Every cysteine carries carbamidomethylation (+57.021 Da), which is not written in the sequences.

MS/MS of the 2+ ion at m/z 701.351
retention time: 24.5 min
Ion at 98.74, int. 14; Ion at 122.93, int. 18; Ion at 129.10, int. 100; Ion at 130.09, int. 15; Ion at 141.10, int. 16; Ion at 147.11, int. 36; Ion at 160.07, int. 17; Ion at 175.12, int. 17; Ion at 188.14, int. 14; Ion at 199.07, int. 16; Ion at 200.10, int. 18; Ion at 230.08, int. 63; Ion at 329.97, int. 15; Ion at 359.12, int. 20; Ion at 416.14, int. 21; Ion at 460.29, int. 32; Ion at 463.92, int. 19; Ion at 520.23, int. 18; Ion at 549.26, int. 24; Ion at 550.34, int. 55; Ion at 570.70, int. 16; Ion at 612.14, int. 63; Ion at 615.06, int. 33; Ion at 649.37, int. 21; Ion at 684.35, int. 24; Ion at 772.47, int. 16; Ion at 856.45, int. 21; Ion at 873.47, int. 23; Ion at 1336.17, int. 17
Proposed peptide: NDEGINALDKNAK (prob. 99%)
Elemental formula: C57H96N18O23 | Bonds covered: 6 of 12 | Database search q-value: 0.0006 | Protein match: leucine--tRNA ligase (TGGT1_292080, S7UPR1) | Position in protein: 1166-1178 | Protein's organism: Toxoplasma gondii | Measured neutral mass: 1400.687 Da
Annotation: y1-H2O at 129.10 | y1-NH3 at 130.09 | y1 at 147.11 | b2 at 230.08 | b3 at 359.12 | b4 at 416.14 | y4 at 460.29 | y8-NH3 at 856.45 | y8 at 873.47

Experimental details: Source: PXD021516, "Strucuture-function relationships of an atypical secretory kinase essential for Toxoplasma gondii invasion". Source species: Toxoplasma gondii GT1. Proteolysis: trypsin. The data come from Q Exactive Plus.